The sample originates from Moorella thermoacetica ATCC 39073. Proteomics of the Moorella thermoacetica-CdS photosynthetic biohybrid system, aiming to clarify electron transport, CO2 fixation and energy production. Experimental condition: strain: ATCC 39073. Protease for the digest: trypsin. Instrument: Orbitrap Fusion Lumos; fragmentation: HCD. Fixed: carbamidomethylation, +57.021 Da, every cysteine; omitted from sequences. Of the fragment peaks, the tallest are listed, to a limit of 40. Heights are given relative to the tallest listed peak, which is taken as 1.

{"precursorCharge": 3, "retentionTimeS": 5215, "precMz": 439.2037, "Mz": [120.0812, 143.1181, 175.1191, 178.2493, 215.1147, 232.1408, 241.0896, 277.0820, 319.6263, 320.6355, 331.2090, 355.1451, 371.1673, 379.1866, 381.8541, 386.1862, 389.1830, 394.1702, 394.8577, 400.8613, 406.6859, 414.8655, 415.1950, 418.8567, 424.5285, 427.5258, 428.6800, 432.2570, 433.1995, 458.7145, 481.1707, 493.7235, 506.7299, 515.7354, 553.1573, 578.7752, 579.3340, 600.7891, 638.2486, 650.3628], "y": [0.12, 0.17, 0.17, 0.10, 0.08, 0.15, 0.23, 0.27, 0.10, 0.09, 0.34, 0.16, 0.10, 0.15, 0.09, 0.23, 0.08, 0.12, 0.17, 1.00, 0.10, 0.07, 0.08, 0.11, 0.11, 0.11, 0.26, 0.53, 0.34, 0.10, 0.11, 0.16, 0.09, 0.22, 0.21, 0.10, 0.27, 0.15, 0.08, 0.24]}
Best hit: DGINDIAFTVGR with a calcium ion in place of two protons (+37.947 Da); the site is not settled [probable]
Measured neutral mass: 1314.589 Da
Ion assignments:
y1 +R	175.1191
y2 +G	232.1408
y3 +V	331.2090
y4 +T	432.2570
y6 +AF	650.3628
y8 2+ +D(ca)I	458.7145
y9 2+ +N	515.7354
y10 3+ +I	381.8541
y11 2+ +G	600.7891
y11 3+	400.8613
b5	553.1573
y2-NH3	215.1147
y9-H2O 2+	506.7299
precursor-H2O 3+	433.1995
immonium F	120.0812